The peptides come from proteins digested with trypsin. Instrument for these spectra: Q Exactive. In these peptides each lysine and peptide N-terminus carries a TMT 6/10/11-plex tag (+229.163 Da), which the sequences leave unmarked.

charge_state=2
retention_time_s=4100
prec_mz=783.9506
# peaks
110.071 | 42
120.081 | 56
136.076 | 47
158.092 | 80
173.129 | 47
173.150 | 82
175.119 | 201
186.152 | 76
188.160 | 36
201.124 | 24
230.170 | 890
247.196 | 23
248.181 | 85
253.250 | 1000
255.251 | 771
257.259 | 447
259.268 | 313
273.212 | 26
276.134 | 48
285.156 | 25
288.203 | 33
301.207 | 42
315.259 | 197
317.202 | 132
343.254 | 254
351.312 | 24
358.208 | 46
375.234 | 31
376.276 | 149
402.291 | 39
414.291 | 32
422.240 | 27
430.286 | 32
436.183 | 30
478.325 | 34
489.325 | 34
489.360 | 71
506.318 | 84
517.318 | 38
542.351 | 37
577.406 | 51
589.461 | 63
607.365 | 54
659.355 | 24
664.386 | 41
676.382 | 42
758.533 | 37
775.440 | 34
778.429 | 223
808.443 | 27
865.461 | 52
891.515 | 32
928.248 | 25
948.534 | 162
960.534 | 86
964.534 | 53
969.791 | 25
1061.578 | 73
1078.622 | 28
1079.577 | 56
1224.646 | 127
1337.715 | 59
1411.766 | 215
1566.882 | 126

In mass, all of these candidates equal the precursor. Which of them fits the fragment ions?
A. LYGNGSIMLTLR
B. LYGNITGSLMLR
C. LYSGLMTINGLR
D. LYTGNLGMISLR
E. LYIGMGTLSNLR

D

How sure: almost certain
Assignments:
136.08 Y immonium
158.09 y1-NH3
175.12 y1
230.17 whole tag
285.16 int GNL
288.20 y2
315.26 a1
343.25 b1
358.21 y3-NH3
375.23 y3
436.18 int YTGN
478.33 a2
506.32 b2
607.37 b3
659.36 y6-NH3
664.39 b4
676.38 y6
775.44 p-NH3^2+
778.43 b5
891.52 b6
948.53 b7
960.53 y9
1061.58 y10
1079.58 b8
1224.65 y11
1566.88 p
Probable second peptide in the scan: SISSGFGVLLK (2+, m/z 783.49): y1 376.28, b2 430.29, y2 489.36, b3 517.32, y5 758.53, b6 808.44, b7 865.46, b8 964.53